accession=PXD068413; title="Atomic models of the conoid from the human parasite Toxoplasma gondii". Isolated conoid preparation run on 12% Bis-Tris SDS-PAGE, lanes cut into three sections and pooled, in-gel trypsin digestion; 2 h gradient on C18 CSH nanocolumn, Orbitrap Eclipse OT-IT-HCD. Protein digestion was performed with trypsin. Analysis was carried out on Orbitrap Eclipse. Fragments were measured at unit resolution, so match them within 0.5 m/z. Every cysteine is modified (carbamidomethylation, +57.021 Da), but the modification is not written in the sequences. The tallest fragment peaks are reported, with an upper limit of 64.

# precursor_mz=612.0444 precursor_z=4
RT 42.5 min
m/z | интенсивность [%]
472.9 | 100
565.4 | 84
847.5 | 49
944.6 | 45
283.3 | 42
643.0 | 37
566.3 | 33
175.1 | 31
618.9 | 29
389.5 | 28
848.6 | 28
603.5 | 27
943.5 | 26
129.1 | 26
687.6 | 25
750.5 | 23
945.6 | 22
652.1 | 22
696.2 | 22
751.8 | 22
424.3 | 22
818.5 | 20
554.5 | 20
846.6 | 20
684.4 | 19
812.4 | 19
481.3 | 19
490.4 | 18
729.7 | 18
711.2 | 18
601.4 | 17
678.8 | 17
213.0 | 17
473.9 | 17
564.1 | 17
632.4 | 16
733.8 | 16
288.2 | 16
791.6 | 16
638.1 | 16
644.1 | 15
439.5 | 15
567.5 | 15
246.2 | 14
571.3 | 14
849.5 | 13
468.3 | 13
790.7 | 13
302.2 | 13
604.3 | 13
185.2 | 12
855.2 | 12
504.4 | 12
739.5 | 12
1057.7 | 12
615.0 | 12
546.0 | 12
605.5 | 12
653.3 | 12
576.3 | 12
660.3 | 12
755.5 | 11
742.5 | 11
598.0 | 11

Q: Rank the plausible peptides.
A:
- DGNKKGEDVEETAQPPFVEEAR: 0.99

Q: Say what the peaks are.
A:
y(1)+: 175.1
y(2)+: 246.2
y(4)+: 504.4
y(5)+: 603.5
y(5)++: 302.2
y(6)+: 750.5
y(7)+: 847.5
y(7)++: 424.3
y(8)+: 944.6
b(9)+: 943.5
b(11)++: 601.4
b(12)++: 652.1
b(12)-H2O++: 643.0
y(12)++ or b(13)++: 687.6
y(5)+ isotope: 604.3
y(8)+ isotope: 945.6

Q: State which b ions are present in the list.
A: b9, b11 and b12.

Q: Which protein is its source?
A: Uncharacterized protein (TGME49_234270, S8GEH3), residues 1550 to 1571.